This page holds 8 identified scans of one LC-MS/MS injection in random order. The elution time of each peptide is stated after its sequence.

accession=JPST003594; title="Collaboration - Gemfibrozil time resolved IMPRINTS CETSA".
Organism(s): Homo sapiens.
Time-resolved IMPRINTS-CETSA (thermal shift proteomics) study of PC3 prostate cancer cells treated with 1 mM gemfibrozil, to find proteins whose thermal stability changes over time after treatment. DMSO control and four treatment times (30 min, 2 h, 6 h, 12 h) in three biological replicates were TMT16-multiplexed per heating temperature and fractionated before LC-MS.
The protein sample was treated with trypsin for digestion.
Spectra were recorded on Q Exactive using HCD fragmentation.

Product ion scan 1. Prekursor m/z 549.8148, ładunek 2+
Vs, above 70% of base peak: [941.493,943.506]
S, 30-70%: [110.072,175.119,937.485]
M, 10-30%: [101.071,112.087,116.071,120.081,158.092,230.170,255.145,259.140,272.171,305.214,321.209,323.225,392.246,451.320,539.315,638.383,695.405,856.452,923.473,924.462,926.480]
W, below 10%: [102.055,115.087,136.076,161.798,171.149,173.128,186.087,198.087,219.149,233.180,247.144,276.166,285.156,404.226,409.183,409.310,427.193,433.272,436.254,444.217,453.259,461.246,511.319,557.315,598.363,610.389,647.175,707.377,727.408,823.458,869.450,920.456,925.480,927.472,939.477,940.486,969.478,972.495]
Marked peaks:
Q immonium	101.071
R-NH3 immonium	112.087
F immonium	120.081
y1-NH3	158.092
y1	175.119
y2-NH3	259.140
y2	276.166
int VGQ	285.156
intact tag	305.214
b1	392.246
y3	404.226
y4-NH3	444.217
y4	461.246
a2	511.319
b2	539.315
a3	610.389
b3	638.383
b4	695.405
y6	707.377
b5	823.458
Candidate: (tmtpro)-SFVGQTR (confidence 99%)
Eluted at 32.3 min

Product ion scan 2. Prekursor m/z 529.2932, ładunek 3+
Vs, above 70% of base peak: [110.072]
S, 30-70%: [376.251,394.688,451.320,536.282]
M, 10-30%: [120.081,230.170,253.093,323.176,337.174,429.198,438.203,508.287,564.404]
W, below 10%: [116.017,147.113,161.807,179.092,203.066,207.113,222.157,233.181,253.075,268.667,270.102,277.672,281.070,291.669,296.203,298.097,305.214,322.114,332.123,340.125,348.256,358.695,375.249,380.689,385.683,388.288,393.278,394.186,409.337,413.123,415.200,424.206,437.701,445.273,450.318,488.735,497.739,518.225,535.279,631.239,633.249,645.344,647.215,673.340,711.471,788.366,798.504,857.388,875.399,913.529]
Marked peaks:
H immonium	110.072
F immonium	120.081
int DS	203.066
int HD	253.093
int C(cam)H-CO	270.102
int C(cam)H	298.097
intact tag	305.214
int HDS-H2O	322.114
b3 2+	337.174
int HDS	340.125
a1	348.256
b1	376.251
b4-H2O 2+	385.683
b4 2+	394.688
int C(cam)HD	413.123
b5-H2O 2+	429.198
b5 2+	438.203
y1	451.320
a2	508.287
b2	536.282
y2	564.404
a3	645.344
b3	673.340
y3	711.471
b4	788.366
y4	798.504
b5-H2O	857.388
b5	875.399
y5	913.529
Candidate: (tmtpro)-AC(cam)HDSFLK(tmtpro) (confidence 99%)
Eluted at 36.9 min

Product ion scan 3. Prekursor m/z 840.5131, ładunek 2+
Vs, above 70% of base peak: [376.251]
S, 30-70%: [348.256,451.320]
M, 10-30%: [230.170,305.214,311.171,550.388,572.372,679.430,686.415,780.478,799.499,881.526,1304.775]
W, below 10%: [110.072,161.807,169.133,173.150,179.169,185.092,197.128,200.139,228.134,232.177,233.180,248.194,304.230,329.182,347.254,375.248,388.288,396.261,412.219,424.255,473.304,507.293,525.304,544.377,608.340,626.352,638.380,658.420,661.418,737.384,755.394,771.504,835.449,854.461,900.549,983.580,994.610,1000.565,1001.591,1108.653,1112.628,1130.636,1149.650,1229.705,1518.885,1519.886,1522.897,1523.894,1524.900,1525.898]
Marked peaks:
int PV-CO	169.133
int PV	197.128
int NI-CO	200.139
int NI	228.134
intact tag	305.214
int PVN	311.171
int NIT	329.182
a1	348.256
b1	376.251
int PVNI	424.255
y1	451.320
b2	473.304
int PVNIT	525.304
a3	544.377
y2	550.388
b3	572.372
int PVNITT	626.352
a4	658.420
y3-H2O	661.418
y3	679.430
b4	686.415
a5	771.504
y4	780.478
b5	799.499
y5	881.526
b6	900.549
b7-H2O	983.580
y6	994.610
b7	1001.591
y7	1108.653
b8-H2O	1112.628
b8	1130.636
b9	1229.705
y9	1304.775
Candidate: (tmtpro)-APVNITTEVK(tmtpro) (confidence 99%)
Eluted at 48.6 min

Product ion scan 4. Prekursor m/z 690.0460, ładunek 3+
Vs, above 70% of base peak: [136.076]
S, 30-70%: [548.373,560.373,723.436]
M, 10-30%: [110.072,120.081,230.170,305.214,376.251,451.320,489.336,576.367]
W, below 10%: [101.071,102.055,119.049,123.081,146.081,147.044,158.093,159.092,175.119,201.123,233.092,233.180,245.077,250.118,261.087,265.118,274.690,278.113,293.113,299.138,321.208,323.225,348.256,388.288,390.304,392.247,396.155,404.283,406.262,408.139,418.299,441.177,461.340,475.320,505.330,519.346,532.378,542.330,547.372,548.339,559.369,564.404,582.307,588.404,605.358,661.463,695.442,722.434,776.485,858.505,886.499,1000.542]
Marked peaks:
E immonium	102.055
Y immonium	136.076
int ED	245.077
int YN-CO	250.118
int YE-CO	265.118
y2 2+	274.690
int YN	278.113
int YE	293.113
intact tag	305.214
a1	348.256
b1	376.251
int YED	408.139
int YYN	441.177
y1	451.320
a2	461.340
b2	489.336
a3	532.378
y2	548.373
b3	560.373
y3	661.463
a4	695.442
b4	723.436
y4	776.485
a5	858.505
b5	886.499
b6	1000.542
Candidate: (tmtpro)-ALAYYNYEDLPK(tmtpro) (confidence 99%)
Eluted at 58.7 min

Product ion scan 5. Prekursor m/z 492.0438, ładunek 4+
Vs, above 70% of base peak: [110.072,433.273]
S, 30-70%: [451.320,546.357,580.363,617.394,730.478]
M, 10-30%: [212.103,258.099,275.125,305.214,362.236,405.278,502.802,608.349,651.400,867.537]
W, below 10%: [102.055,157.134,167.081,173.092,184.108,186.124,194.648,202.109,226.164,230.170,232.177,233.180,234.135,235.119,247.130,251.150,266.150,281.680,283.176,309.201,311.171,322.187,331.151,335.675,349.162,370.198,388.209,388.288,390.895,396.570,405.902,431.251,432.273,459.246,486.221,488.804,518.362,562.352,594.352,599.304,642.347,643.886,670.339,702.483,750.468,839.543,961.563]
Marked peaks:
E immonium	102.055
H immonium	110.072
int PN-CO	184.108
int PN	212.103
y1 2+	226.164
int HP	235.119
int HH-CO	247.130
int IH	251.150
int HH	275.125
y2-H2O 2+	281.680
intact tag	305.214
int PNV	311.171
int AIH	322.187
int HPN	349.162
b1	362.236
int IHH	388.209
a2	405.278
b9 3+	405.902
b2	433.273
y1	451.320
int AIHH	459.246
int HHPN	486.221
b7 2+	502.802
a3	518.362
b3	546.357
y2-H2O	562.352
y2	580.363
b9 2+	608.349
b4	617.394
y3	651.400
a5	702.483
b5	730.478
y4	750.468
a6	839.543
b6	867.537
y6	961.563
Candidate: (tmtpro)-GAIAIHHPNVAEK(tmtpro) (confidence 99%)
Eluted at 33.6 min

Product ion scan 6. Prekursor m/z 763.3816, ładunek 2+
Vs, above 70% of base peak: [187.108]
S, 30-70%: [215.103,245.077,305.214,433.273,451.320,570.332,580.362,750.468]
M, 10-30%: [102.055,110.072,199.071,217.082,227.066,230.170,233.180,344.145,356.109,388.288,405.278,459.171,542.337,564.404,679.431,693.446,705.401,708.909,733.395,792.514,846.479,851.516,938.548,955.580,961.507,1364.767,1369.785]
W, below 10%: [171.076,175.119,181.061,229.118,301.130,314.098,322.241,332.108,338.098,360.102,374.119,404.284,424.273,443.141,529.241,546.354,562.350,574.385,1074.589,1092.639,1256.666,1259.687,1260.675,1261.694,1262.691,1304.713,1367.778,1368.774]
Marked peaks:
E immonium	102.055
a2	187.108
b2	215.103
intact tag	305.214
int DES-H2O	314.098
int DES	332.108
b3	344.145
int EDE-H2O	356.109
int EDE	374.119
y1	451.320
b4	459.171
y2-H2O	562.350
y2	580.362
y3	693.446
y4	750.468
y5	851.516
y6	938.548
Candidate: DVEDESTGLEK(tmtpro) (confidence 99%)
Eluted at 39.8 min

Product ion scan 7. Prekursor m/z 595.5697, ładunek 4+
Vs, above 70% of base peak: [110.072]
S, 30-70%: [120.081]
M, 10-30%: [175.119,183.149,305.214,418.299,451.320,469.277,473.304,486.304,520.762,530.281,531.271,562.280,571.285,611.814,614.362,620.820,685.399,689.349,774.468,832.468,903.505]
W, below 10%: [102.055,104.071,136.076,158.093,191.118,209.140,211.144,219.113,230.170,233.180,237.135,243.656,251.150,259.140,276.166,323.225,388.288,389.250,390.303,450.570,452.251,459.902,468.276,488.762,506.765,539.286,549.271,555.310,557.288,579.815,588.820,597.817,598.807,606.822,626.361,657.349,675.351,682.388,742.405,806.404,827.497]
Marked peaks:
E immonium	102.055
H immonium	110.072
F immonium	120.081
y1-NH3	158.093
y1	175.119
int PI-CO	183.149
int AF-CO	191.118
int VH-CO	209.140
int PI	211.144
int AF	219.113
int VH	237.135
y4 2+	243.656
y2-NH3	259.140
y2	276.166
intact tag	305.214
y3	389.250
b10 3+	459.902
y4-NH3	469.277
b2	473.304
y4	486.304
b7 2+	520.762
b8-H2O 2+	562.280
b8 2+	571.285
b9-H2O 2+	611.814
y6	614.362
b9 2+	620.820
y7	685.399
b10 2+	689.349
b5-CH4SO	742.405
b5	806.404
y8	832.468
y9	903.505
Candidate: (tmtpro)-PAM(ox)EGPHTVHVAFAGAPITR (confidence 99%)
Eluted at 40.0 min

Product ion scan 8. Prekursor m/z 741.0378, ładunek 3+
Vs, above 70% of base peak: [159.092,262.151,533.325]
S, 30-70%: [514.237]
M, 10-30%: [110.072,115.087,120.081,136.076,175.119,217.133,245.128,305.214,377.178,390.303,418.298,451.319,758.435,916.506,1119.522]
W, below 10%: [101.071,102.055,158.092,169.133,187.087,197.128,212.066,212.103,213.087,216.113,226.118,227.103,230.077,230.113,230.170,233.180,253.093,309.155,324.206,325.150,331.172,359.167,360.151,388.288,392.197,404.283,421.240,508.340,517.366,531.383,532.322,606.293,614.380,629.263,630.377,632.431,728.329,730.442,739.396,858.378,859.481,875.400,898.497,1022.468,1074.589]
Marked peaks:
Q immonium	101.071
H immonium	110.072
F immonium	120.081
y1-NH3	158.092
W immonium	159.092
y1	175.119
int QT-H2O	212.103
int DP	213.087
int PF-CO	217.133
int PQ	226.118
int QT	230.113
int PF	245.128
int DH	253.093
y2	262.151
intact tag	305.214
y3-H2O	359.167
y3-NH3	360.151
y3	377.178
a1	390.303
int PFF	392.197
b1	418.298
y4	514.237
b2	533.325
int PFFVD	606.293
y5	629.263
b3	630.377
y6	728.329
a4	730.442
b4	758.435
y7-NH3	858.378
b5	859.481
y7	875.400
b6-H2O	898.497
b6	916.506
y8	1022.468
y9	1119.522
Candidate: (tmtpro)-IDPQTGWPFFVDHN(deam)SR (confidence 99%)
Eluted at 65.6 min